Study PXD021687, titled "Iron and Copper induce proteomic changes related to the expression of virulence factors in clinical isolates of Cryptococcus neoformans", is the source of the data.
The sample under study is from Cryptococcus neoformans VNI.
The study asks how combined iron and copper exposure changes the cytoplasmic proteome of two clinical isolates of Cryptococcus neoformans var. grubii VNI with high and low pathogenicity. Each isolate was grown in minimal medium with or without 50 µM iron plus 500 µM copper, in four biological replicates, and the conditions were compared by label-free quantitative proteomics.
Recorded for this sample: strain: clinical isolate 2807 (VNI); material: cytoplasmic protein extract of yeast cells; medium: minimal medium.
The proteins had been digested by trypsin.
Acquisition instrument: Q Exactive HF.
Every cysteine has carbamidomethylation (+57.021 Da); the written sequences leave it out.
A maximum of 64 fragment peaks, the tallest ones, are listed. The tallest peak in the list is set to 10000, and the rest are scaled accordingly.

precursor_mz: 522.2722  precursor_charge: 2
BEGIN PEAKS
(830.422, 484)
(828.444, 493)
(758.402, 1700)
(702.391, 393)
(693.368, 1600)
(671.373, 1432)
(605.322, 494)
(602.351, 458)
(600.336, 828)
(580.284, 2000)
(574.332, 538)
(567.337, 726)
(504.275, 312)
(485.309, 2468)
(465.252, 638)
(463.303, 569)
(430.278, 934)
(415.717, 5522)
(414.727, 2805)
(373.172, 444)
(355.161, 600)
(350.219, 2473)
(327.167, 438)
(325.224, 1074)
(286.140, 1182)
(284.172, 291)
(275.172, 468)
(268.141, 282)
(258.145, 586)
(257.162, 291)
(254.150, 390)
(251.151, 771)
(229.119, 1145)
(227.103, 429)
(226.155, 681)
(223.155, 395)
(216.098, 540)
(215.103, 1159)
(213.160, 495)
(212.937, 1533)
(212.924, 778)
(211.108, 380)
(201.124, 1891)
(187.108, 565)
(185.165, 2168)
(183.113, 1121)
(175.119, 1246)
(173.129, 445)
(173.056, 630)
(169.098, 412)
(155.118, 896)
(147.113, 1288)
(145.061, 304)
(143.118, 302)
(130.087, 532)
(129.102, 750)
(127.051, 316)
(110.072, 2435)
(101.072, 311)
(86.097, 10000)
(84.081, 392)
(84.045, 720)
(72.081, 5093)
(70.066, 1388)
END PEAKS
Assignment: GDLSADPIQK
Certainty: almost certain
Competing matches: none
Calculated monoisotopic mass: 1042.5295 Da; Precursor error: +0.3 ppm; Cleavages seen: 7 of 9; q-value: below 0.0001; Measured neutral mass: 1042.530 Da
Assigned peaks: 70.066: imm(P) | 84.045: imm(Q-NH3) | 84.081: imm(K-NH3) | 86.097: imm(L/I) | 101.072: imm(Q) | 129.102: y1-H2O | 130.087: y1-NH3 | 145.061: a2 | 147.113: y1 | 173.056: b2 | 257.162: y2-H2O | 258.145: a3 | 275.172: y2 | 286.140: b3 | 355.161: b4-H2O | 373.172: b4 | 485.309: y4 | 600.336: y5 | 671.373: y6 | 758.402: y7
Apparently also in the isolation window: LVHLSNGFR, charge 2, m/z 521.79; its peaks: 175.119: y1 | 213.160: b2 | 350.219: b3 | 463.303: b4 | 580.284: y5 | 693.368: y6 | 830.422: y7